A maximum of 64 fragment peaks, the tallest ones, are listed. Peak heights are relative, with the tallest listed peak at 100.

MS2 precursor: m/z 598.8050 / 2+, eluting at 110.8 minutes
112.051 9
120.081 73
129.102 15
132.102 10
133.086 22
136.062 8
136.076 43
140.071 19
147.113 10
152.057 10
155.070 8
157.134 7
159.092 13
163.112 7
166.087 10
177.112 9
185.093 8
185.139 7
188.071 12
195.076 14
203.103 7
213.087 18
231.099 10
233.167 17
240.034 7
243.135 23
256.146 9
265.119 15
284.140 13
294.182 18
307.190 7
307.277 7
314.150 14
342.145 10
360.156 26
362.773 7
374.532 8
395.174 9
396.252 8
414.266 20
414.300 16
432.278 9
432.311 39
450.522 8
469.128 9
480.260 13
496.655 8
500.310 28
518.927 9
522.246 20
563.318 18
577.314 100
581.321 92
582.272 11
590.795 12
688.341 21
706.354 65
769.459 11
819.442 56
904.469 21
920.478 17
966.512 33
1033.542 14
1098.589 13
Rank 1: ETFLEPWFK
How sure: almost certain
Mods: none
Formula: C60H81N11O15
Monoisotopic mass: 1195.5914 Da
Explained intensity: 39%
Bonds covered: 7 of 8
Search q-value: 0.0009
Protein: THUMP domain-containing protein 1 (THUMPD1, Q9NXG2)
Observed mass: 1195.595 Da
Residues the ladder does not order: E1-T2
Interpreted peaks: 577.314 is y4; 120.081 is Imm-F; 706.354 is y5; 819.442 is y6; 966.512 is y7; 360.156 is b3-H2O; 688.341 is y5-H2O; 213.087 is b2-H2O; 294.182 is y2; 129.102 is y1-H2O; 159.092 is Imm-W; 480.260 is y3; 147.113 is y1; 231.099 is b2; 203.103 is a2

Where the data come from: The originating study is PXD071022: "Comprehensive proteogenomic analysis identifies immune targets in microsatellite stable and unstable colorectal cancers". The analysed material came from Homo sapiens. Experimental condition: material: primary tumor tissue (colon); clinical group: colorectal adenocarcinoma; extract: HLA class I peptides (W6/32 immunoprecipitation). The peptides were analyzed without enzymatic digestion. The instrument was Orbitrap Ascend.